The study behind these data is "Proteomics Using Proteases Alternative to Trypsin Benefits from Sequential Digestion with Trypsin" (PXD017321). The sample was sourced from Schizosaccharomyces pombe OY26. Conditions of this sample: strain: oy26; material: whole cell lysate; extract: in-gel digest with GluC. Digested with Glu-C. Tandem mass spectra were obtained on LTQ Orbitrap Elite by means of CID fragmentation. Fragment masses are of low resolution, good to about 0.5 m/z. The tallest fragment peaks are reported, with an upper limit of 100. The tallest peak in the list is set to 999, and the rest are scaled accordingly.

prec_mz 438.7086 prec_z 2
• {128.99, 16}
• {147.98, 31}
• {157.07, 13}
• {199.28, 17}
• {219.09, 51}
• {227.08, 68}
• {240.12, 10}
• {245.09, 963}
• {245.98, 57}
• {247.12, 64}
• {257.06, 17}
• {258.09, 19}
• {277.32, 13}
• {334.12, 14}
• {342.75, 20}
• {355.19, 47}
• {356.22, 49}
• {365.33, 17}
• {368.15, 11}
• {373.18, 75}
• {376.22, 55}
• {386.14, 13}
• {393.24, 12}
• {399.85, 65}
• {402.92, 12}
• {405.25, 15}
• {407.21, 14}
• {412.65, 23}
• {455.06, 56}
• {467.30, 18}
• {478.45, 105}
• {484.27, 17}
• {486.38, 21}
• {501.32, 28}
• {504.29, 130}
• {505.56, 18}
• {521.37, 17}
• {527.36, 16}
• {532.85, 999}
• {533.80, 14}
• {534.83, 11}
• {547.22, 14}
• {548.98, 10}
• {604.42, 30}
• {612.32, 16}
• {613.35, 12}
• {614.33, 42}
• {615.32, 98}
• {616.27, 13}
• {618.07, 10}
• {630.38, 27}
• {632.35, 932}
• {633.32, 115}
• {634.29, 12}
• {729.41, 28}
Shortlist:
1. VFEQQPE [0.99]
Modified residues: none | Molecular formula: C39H57N9O14 | Calculated mass: 875.4025 Da | Matched intensity: 62% | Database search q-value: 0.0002 | From protein: Probable transketolase (SPBC2G5.05, Q9URM2) | Measured neutral mass: 875.403 Da | Order taken from the database: V1-F2
Fragment matches: {"y1": 147.98, "a2": 219.09, "y2-H2O": 227.08, "y2": 245.09, "b2": 247.12, "y3-H2O": 355.19, "y3-NH3": 356.22, "y3": 373.18, "b3": 376.22, "b4-H2O": 486.38, "y4": 501.32, "b4": 504.29, "a5": 604.42, "b5-H2O": 614.33, "b5-NH3": 615.32, "b5-NH3 isotope": 616.27, "y5": 630.38, "b5": 632.35, "b5 isotope": 633.32, "b6": 729.41}